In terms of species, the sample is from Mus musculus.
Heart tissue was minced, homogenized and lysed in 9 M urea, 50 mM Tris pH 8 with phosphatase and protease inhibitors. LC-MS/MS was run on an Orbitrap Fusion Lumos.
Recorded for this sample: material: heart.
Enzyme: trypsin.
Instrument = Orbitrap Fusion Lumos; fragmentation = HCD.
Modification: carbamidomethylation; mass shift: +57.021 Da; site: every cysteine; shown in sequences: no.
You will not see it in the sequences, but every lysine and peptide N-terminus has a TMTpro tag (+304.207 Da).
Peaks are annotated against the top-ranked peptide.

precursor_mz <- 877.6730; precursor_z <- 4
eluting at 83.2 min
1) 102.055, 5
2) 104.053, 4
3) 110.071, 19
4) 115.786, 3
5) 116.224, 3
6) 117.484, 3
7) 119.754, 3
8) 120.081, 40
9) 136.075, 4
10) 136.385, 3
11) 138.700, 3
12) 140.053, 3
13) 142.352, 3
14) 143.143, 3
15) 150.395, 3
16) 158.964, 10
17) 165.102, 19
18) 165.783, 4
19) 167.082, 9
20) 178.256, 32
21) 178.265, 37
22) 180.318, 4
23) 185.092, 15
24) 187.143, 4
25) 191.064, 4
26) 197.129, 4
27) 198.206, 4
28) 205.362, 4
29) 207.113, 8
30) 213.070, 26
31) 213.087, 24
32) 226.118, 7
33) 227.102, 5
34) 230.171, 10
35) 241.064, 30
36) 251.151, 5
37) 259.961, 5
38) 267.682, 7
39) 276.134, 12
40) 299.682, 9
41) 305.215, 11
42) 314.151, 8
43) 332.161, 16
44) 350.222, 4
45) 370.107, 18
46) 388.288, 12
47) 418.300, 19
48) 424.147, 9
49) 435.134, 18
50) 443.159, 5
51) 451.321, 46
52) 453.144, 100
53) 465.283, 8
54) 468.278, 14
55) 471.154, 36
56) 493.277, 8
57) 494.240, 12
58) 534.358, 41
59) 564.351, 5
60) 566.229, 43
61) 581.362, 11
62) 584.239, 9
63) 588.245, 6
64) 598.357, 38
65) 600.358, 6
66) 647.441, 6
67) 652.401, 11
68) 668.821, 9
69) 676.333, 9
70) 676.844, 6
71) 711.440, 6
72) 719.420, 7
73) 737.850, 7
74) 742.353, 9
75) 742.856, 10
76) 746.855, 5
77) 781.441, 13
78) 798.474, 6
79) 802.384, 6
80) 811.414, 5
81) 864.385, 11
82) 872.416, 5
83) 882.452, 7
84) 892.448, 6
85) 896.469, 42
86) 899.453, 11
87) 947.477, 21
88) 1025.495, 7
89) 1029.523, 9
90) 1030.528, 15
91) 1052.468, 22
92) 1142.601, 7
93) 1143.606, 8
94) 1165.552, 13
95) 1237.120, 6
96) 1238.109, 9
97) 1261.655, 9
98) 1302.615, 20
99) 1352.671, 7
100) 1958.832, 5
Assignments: y4 = 494.240 | y8 = 864.385 | y10 = 1052.468 | y11 = 1165.552 | y12 = 1302.615 | y19^2 = 947.477 | b1 = 418.300 | b2 = 581.362 | b3 = 652.401 | b4 = 781.441 | b5 = 896.469 | internal-PGA = 226.118 | internal-PGAGPL = 493.277 | internal-PDNNF = 588.245 | Imm-E = 102.055 | Imm-M = 104.053 | Imm-H = 110.071 | Imm-F = 120.081 | Imm-Y = 136.075 | cleaved tag = 305.215
First choice: IYAEDPDNNFMPGAGPLVHLSTPSADMSTR - 0.90
Elemental formula: C146[13C]7H236N38[15N]2O50S2; Calculated monoisotopic mass: 3506.6771 Da; Mass error: -4.0 ppm; Share of listed intensity explained: 24%; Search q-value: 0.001; Order not shown by the fragments: P6-M11, P12-V18, S21-T22, P23-D26, M27-R30